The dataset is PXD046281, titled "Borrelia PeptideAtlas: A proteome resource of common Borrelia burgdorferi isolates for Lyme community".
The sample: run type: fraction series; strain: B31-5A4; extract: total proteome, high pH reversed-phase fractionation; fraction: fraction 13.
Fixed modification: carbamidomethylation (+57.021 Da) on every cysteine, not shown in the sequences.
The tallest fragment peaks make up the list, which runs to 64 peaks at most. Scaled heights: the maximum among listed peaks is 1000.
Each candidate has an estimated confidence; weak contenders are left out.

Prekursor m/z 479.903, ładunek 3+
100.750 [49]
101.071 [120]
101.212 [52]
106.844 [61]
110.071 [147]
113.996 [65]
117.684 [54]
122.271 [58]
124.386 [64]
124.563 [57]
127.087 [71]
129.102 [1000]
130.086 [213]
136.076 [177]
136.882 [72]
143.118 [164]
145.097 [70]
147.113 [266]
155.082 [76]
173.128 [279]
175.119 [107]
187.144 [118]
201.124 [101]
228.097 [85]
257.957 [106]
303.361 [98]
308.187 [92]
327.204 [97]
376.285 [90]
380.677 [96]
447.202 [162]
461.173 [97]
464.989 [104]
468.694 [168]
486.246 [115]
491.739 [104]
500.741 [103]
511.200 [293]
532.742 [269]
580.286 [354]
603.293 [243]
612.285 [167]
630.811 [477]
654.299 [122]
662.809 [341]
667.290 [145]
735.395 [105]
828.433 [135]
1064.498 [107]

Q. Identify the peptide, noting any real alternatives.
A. LTNRGTQGVCGM(ox)K
Reliability: near certain, 99%

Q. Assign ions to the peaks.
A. y1+ = 147.113 | y4+ = 511.200 | y6+ = 667.290 | y11++ = 612.285 | y12++ = 662.809 | b8+ = 828.433 | y1-H2O+ = 129.102 | y1-NH3+ = 130.086 | y4-CH4SO+ = 447.202 | y6-CH4SO+ = 603.293 | y9-NH3++ = 468.694 | y11-CH4SO++ = 580.286 | y12-CH4SO++ = 630.811 | y12-NH3++ = 654.299 | a2+ = 187.144 | Q immonium = 101.071

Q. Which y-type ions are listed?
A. y1, y4, y6, y11 and y12.

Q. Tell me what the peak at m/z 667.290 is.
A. At m/z 667.290 the ion is y6+, which denotes the last 6 residues (GVCGMK), charge 1+.

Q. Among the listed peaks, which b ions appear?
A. b8.